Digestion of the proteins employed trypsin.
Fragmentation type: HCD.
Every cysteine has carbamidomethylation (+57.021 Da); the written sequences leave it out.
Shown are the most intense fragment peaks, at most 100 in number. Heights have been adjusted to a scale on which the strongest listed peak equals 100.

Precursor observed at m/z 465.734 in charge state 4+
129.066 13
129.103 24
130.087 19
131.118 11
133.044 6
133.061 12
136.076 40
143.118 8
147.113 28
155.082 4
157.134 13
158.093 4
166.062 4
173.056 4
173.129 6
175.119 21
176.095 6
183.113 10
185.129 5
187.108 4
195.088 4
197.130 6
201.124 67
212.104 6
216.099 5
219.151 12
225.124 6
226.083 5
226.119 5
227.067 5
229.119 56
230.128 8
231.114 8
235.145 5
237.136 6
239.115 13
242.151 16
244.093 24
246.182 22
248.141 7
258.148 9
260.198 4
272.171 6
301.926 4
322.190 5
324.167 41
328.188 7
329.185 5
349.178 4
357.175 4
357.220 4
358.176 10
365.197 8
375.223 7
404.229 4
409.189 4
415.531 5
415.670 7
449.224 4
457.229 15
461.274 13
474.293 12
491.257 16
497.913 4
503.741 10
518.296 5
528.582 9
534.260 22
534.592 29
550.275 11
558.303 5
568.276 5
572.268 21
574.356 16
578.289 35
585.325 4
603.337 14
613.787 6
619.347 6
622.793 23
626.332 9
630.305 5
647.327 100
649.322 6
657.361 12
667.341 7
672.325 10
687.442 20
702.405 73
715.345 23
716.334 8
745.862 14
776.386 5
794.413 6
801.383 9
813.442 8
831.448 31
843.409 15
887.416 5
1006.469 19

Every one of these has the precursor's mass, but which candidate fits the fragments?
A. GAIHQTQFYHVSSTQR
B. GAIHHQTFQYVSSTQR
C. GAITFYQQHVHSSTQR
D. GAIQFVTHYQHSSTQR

Option: D; peptide: GAIQFVTHYQHSSTQR. Matches among the b and y ions: 8 for A, 8 for B, 10 for C and 17 for D.

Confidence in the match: firm, 99%
Peak identities: 129.07: b(2) | 136.08: immonium Y | 158.09: y(1)-17 | 175.12: y(1) | 242.15: b(3) | 349.18: y(6)-18^2 | 358.18: y(6)^2 | 404.23: y(3) | 415.53: y(10)^3 | 457.23: b(12)^3 | 491.26: y(4) | 503.74: y(8)^2 | 572.27: y(9)^2 | 578.29: y(5) | 613.79: y(10)-18^2 | 622.79: y(10)^2 | 672.33: y(11)^2 | 715.35: y(6) | 745.86: y(12)^2 | 801.38: y(13)-17^2 | 843.41: y(7) | 1006.47: y(8)
Likely also present: VEVEVEVK, 2+, precursor 465.76. Ions: 147.11: y(1) | 229.12: b(2) | 246.18: y(2) | 328.19: b(3) | 375.22: y(3) | 474.29: y(4) | 603.34: y(5) | 702.41: y(6) | 831.45: y(7)